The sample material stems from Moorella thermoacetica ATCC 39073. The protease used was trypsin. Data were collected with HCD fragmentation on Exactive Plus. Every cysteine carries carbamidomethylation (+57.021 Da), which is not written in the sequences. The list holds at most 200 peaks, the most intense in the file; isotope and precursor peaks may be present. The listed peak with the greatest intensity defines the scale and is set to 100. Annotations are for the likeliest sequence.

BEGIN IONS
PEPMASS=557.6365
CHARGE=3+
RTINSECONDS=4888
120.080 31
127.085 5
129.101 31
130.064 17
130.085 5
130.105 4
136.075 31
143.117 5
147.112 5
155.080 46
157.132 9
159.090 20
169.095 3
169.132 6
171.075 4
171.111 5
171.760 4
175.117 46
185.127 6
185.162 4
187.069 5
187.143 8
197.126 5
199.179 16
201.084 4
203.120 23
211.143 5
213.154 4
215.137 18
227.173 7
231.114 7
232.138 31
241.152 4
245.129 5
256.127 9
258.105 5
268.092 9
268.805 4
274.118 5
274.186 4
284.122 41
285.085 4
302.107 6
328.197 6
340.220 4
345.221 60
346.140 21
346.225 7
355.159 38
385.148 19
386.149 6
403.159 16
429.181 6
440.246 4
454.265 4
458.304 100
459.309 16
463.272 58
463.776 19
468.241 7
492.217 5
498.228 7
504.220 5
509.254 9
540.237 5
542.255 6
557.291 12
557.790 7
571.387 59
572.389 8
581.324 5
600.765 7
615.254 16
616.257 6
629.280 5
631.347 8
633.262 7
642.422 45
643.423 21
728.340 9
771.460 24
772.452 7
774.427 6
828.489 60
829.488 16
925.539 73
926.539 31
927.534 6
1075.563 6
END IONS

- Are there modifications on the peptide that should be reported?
  Modifications to report: none.

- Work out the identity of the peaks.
  y1 175.12
y2 232.14
y3 345.22
y4 458.30
y5 571.39
y6 642.42
y7 771.46
y8 828.49
y9 925.54
y9++ 463.27
b2 231.11
b3 346.14
b5 633.26
y3-NH3 328.20
y9-H2O++ 454.27
b5-H2O 615.25
b6-H2O 728.34
a2 203.12
PG-CO internal 127.09
LG-CO internal 143.12
PG internal 155.08
AI-CO internal 157.13
LG internal 171.11
AI internal 185.13
GE internal 187.07
TI-CO internal 187.14
TI-H2O internal 197.13
II-CO internal 199.18
EA internal 201.08
IP internal 211.14
TI internal 215.14
II internal 227.17
GEA internal 258.11
PGE internal 284.12
PGEA internal 355.16
DWT-H2O internal 385.15
DWT internal 403.16
PGEAI internal 468.24
PGEAII internal 581.32
imm. W 159.09
y3 M+1 346.23
DWT-H2O internal M+1 386.15
y4 M+1 459.31
y9++ M+1 463.78
y5 M+1 572.39
b5-H2O M+1 616.26
y6 M+1 643.42
y8 M+1 829.49
y9 M+1 926.54

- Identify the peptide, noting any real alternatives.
  MVDWTIPGEAIILGR
Match probability: 0.99

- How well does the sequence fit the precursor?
  Error in ppm: +0.9 (calculated m/z 557.6360).